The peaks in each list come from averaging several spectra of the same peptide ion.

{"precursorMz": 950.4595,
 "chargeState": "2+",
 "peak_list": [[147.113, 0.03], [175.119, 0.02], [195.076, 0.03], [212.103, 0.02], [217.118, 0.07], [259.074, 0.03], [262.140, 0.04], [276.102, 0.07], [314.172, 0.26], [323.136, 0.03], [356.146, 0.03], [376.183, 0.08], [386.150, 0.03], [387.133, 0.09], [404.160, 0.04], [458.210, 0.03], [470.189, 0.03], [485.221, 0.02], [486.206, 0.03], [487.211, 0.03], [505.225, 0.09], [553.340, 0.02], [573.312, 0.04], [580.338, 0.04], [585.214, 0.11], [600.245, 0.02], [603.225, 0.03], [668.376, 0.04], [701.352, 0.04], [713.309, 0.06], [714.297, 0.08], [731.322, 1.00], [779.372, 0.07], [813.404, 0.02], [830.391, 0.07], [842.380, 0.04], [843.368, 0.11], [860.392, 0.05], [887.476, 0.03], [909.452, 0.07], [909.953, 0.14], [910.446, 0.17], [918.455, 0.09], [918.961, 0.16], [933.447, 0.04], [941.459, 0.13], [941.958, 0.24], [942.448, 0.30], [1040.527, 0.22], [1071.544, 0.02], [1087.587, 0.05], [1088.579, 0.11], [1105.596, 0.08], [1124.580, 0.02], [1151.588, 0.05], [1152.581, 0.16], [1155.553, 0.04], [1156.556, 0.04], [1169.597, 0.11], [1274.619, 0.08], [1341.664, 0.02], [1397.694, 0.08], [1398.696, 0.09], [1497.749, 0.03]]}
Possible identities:
1) QM(ox)QVGGKDPLVPEENDK (0.99)
Mods: oxidation on M2; Elemental formula: C79H130N22O30S; Calculated mass: 1898.9044 Da; Order taken from the database: Q1-M2, G5-K7, P9-L10, P12-E13
Explained peaks: [(147.11, "y1"), (212.10, "b2-CH4SO"), (259.07, "b2-NH3"), (262.14, "y2"), (276.10, "b2"), (356.15, "int(PEE)"), (376.18, "y3"), (386.15, "b3-H2O"), (387.13, "b3-NH3"), (404.16, "b3"), (470.19, "int(PEEN)"), (485.22, "b4-H2O"), (486.21, "b4-NH3"), (487.21, "y4-H2O"), (505.23, "y4"), (585.21, "int(PEEND)"), (600.25, "b6-NH3"), (713.31, "y6-H2O"), (714.30, "y6-NH3"), (731.32, "y6"), (830.39, "y7"), (842.38, "b8-H2O"), (843.37, "b8-NH3"), (860.39, "b8"), (918.46, "parent-CH4SO^2"), (918.96, "parent-CH4SO^2 M+1"), (941.46, "parent-H2O^2"), (941.96, "parent-H2O^2 M+1"), (942.45, "parent-H2O^2 M+2"), (1040.53, "y9"), (1105.60, "b11-CH4SO"), (1151.59, "b11-H2O"), (1152.58, "b11-NH3"), (1155.55, "y10"), (1156.56, "y10 M+1"), (1169.60, "b11"), (1397.69, "y13"), (1398.70, "y13 M+1")]

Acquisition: The sample under study is from Escherichia coli. Which fragmentation method? HCD.